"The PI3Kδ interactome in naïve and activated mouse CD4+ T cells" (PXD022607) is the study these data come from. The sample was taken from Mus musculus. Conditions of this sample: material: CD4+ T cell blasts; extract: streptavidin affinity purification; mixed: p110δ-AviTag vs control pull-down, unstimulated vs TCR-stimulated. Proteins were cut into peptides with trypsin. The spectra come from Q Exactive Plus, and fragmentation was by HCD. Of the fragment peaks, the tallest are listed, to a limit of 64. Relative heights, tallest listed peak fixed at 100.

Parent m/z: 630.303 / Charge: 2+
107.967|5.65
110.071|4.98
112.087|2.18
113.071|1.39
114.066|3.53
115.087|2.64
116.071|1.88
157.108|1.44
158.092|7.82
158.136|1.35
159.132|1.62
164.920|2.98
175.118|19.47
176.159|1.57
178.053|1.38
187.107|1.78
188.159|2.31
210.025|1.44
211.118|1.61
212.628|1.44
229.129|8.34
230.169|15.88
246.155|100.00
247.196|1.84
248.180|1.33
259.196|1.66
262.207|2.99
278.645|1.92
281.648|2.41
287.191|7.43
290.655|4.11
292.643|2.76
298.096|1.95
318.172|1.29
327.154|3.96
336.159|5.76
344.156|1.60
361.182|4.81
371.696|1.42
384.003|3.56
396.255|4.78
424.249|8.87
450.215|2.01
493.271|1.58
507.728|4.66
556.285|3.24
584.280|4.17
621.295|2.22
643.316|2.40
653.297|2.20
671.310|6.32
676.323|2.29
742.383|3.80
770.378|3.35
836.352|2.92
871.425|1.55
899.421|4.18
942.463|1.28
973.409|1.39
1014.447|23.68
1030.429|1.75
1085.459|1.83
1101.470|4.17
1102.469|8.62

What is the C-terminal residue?
Arginine, symbol R.

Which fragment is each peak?
175.118  y1
246.155  y2
361.182  y3
676.323  y6
836.352  y7
973.409  y8
287.191  b1
424.249  b2
584.280  b3
671.310  b4
336.159  b4++
770.378  b5
899.421  b6
450.215  b6++
1014.447  b7
507.728  b7++
157.108  y1-H2O
158.092  y1-NH3
229.129  y2-NH3
344.156  y3-NH3
653.297  b4-H2O
327.154  b4-H2O++
259.196  a1
396.255  a2
556.285  a3
643.316  a4
742.383  a5
871.425  a6
621.295  prec-H2O++
187.107  internal SV
298.096  internal HC[Carbamidomethyl]
110.071  imm H
112.087  imm R-NH3
230.169  intact tag

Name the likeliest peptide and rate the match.
[TMT6plex]-GHC[Carbamidomethyl]SVEDAR (secure, 99%)

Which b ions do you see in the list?
b1, b2, b3, b4, b5, b6 and b7.